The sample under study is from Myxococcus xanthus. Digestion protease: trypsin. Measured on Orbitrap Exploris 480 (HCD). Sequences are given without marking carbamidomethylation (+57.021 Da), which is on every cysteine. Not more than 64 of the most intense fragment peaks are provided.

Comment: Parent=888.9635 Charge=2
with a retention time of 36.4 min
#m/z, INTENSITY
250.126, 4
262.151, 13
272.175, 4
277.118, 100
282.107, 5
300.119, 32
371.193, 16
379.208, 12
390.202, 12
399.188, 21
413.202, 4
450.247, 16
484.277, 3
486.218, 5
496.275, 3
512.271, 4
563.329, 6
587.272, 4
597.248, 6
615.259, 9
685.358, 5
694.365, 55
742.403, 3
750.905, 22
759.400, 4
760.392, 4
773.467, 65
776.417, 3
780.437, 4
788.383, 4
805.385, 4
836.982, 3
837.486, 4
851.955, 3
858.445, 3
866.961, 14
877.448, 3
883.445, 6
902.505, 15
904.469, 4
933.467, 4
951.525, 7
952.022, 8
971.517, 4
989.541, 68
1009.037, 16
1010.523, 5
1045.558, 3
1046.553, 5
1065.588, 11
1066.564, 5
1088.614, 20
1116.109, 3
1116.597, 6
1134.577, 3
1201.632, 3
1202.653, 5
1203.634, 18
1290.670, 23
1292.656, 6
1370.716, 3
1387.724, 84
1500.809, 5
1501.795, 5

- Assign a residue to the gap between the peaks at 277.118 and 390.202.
  The spacing comes out at 113.084. That corresponds to leucine or isoleucine (L/I), residue mass 113.084.

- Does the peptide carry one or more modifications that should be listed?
  No, none.

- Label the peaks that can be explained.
  y3 +FGR 379.208; y4 +A 450.247; y5 +L 563.329; y7 +PL 773.467; y8 +E 902.505; y9 +S 989.541; y10 +V 1088.614; y11 +D 1203.634; y12 +S 1290.670; y13 +P 1387.724; y13++ 694.365; y14 +L 1500.809; y14++ 750.905; b2 +FE 277.118; b3 +L 390.202; b7 788.383; y13-H2O++ 685.358; a7 760.392; internal PSD-H2O 282.107; internal PSD 300.119; internal PSDV 399.188; internal LPSD 413.202; internal PSDVS 486.218; internal PSDVSE 615.259

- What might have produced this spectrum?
  FELPSDVSEPLLAFGR
Estimated confidence: very high

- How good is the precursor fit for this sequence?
  The computed m/z is 888.9620; the error is therefore +1.7 ppm.

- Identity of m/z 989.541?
  The peak at m/z 989.541 comes from y9, that is, the last 9 residues (SEPLLAFGR), charge 1+.

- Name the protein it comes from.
  Non-ribosomal peptide synthetase/polyketide synthase (MXAN_3779, Q1D5W2), residues 8929 to 8944.